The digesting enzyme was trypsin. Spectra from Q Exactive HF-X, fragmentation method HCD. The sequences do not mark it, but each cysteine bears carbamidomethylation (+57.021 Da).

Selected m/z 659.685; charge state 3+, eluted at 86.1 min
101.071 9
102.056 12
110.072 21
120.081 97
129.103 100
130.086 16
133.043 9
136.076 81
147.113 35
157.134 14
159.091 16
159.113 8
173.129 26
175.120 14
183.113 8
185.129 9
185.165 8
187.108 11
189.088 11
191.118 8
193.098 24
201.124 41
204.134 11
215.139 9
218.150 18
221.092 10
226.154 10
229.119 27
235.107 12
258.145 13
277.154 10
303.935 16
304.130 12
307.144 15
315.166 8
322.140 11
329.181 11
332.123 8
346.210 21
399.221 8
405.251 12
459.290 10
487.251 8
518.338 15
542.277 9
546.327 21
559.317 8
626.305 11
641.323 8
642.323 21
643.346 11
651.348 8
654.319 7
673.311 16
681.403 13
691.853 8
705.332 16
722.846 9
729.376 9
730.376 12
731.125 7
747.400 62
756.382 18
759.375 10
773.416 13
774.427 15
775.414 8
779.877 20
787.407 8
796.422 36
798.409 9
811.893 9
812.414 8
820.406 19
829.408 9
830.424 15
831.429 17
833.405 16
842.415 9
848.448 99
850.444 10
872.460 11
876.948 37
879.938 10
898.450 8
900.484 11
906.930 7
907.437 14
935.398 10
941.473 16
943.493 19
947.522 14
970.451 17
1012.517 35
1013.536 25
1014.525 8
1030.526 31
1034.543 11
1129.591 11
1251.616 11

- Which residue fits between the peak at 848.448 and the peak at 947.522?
  The step is 99.074; valine (V) has residue mass 99.068 and matches it.

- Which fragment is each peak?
  147.113 [y1] | 218.150 [y2] | 346.210 [y3] | 459.290 [y4] | 546.327 [y5] | 747.400 [y7] | 848.448 [y8] | 947.522 [y9] | 1034.543 [y10] | 405.251 [b3] | 518.338 [b4] | 681.403 [b5] | 796.422 [b6] | 943.493 [b7] | 1030.526 [b8] | 1129.591 [b9] | 129.103 [y1-H2O] | 130.086 [y1-NH3] | 201.124 [y2-NH3] | 329.181 [y3-NH3] | 643.346 [y6-NH3] | 730.376 [y7-NH3] | 830.424 [y8-H2O] | 831.429 [y8-NH3] | 1012.517 [b8-H2O] | 159.113 [internal SV-CO] | 187.108 [internal SV] | 189.088 [internal TS] | 235.107 [internal FS] | 277.154 [internal YI] | 315.166 [internal NSL] | 101.071 [Imm-Q] | 120.081 [Imm-F] | 136.076 [Imm-Y]

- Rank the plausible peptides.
  1) KYILYDFSVTSNSLQAK | almost certain, 99%

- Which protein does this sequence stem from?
  Sucrase-isomaltase, intestinal (Mgam2-ps, A0A571BDS5), residues 820 to 836.